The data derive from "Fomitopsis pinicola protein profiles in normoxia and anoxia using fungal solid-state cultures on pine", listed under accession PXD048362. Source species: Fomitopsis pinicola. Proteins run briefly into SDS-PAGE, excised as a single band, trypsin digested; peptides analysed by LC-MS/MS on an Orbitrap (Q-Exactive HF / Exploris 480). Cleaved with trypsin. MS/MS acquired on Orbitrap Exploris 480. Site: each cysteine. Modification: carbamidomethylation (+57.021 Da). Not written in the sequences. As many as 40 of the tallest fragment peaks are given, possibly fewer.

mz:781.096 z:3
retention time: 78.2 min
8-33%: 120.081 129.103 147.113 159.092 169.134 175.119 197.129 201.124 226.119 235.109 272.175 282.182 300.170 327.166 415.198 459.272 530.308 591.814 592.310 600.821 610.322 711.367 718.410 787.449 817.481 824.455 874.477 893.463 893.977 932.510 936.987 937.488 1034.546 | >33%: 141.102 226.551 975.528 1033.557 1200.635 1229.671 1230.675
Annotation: {"175.119": "y1 +R", "459.272": "y4 +LNG", "530.308": "y5 +A", "787.449": "y8 +GSI", "874.477": "y9 +S", "975.528": "y10 +T", "1200.635": "y12 +PQ", "600.821": "y12++", "201.124": "b2 +IS", "591.814": "y12-H2O++", "592.310": "y12-NH3++", "282.182": "b3-H2O", "327.166": "int(PQT)"}
Proposed peptide: ISVPTSAGTLTIPQTSGSIALNGR (0.90)
Mods: none
Monoisotopic mass: 2340.2649 Da
Bond coverage: 8 of 23
Neutral mass: 2340.266 Da
Order not fixed by the main ion series: I1-S2, V3-I12, P13-Q14, G17-I19, L21-G23